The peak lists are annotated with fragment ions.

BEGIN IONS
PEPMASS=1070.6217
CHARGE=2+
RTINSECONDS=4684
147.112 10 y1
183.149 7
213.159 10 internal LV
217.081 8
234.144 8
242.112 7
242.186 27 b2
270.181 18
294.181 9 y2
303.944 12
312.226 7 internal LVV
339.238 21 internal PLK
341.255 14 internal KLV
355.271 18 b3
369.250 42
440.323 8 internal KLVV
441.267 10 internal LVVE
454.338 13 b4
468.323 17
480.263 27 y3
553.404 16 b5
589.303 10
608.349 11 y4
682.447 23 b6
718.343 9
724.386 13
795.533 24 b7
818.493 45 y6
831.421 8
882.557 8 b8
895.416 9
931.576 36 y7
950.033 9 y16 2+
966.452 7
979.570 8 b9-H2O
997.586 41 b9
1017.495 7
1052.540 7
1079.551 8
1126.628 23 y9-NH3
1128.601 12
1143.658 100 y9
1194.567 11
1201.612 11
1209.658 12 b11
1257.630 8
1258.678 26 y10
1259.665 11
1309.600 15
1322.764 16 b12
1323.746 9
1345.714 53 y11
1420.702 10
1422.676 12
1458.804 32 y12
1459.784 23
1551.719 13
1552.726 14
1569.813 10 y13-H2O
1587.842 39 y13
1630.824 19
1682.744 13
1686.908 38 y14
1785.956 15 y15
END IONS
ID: IKLVVEISDPDLPLKWFK
Reliability: 99%
Not ruled out: none
Modified residues: none
Precursor mass error: -2.6 ppm
Bonds covered: 14 of 17
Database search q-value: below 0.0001
Residues the ladder does not order: I1-K2, P10-D11, P13-L14
Another precursor seems to contribute: SELKMEIDDLASNMETVSK (2+, m/z 1070.52): b2 217.08, y2 234.14, b5 589.30, b6 718.34, y8 895.42, y9 966.45, y11 1194.57, y12 1309.60, y13 1422.68, y14 1551.72

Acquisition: The sample material stems from Mus musculus. Proteolytic enzyme: trypsin. How were the spectra acquired? On Q Exactive HF, using HCD.